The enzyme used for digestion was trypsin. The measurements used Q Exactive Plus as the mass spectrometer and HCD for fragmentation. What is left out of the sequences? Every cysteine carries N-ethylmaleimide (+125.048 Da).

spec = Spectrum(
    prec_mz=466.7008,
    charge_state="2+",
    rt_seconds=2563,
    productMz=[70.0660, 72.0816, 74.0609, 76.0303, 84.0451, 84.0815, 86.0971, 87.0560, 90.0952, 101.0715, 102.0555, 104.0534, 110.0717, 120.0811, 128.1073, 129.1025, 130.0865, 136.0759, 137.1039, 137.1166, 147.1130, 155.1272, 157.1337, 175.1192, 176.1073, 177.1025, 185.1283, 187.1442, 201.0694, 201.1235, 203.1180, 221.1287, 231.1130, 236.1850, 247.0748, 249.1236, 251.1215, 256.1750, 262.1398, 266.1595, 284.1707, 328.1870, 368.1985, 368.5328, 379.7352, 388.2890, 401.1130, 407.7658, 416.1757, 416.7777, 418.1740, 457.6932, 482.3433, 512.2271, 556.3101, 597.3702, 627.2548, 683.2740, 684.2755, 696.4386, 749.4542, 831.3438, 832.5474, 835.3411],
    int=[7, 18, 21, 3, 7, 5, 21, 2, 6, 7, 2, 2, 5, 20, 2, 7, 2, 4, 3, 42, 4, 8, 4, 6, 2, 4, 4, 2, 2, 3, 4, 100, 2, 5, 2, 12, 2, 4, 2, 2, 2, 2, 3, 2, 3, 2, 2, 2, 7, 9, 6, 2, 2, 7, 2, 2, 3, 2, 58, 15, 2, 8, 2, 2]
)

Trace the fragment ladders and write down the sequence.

Converting the precursor at m/z 466.7008 (2+) to neutral mass gives 931.387 Da.

Here is the y series, read from the C-terminus and starting from water plus a proton (19.018):
y1 155.1272: +136.1094 = K(+8.01)
y2 284.1707: +129.0435 = E
y3 512.2271: +228.0564 = C(+125.05)
y4 627.2548: +115.0277 = D
y5 684.2755: +57.0207 = G
y6 831.3438: +147.0683 = F
Final y -> MH+: 101.05 = T

The peptide that matches is TFGDCEK(+8), with a calculated mass of 931.384 Da.

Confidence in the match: confident
Peaks accounted for:
74.0609 a1
84.0451 E-H2O immonium
102.0555 E immonium
120.0811 F immonium
137.1166 y1-H2O
155.1272 y1
221.1287 a2
231.1130 b2-H2O
249.1236 b2
266.1595 y2-H2O
284.1707 y2
401.1130 internal-GDC
416.1757 y6++
457.6932 prec-H2O++
512.2271 y3
627.2548 y4
684.2755 y5
831.3438 y6